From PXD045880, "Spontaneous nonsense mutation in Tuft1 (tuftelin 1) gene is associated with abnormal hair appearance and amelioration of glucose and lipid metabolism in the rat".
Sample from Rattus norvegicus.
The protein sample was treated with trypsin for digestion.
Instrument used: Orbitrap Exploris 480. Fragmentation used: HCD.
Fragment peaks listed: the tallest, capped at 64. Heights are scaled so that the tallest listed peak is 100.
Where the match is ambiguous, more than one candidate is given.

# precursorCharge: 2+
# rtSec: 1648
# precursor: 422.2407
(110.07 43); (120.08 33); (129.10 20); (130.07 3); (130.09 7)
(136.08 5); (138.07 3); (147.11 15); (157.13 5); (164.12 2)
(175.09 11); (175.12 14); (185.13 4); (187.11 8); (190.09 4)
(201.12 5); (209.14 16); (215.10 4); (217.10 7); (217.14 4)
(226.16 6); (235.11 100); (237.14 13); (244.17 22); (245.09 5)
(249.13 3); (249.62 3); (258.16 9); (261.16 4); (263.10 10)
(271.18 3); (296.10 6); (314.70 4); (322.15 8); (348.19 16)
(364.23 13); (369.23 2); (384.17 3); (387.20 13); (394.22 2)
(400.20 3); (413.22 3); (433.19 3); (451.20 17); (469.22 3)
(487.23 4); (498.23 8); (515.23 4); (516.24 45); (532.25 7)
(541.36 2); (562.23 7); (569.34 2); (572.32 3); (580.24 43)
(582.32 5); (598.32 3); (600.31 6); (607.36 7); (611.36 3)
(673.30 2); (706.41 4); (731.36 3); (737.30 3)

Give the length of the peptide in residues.
A total of 7 residues.

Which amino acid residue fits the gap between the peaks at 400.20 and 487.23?
Subtraction gives 87.03, which matches the residue mass of serine (S) (87.03).

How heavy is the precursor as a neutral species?
842.467 Da, obtained as 2 × (m/z − 1.00728).

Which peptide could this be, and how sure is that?
- HVYSLPK: 99%

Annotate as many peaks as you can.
{"147.11": "y(1)", "244.17": "y(2)", "706.41": "y(6)", "237.14": "b(2)", "400.20": "b(3)", "487.23": "b(4)", "600.31": "b(5)", "129.10": "y(1)-H2O", "130.09": "y(1)-NH3", "226.16": "y(2)-H2O", "469.22": "b(4)-H2O", "209.14": "a(2)", "572.32": "a(5)", "110.07": "imm. H", "136.08": "imm. Y"}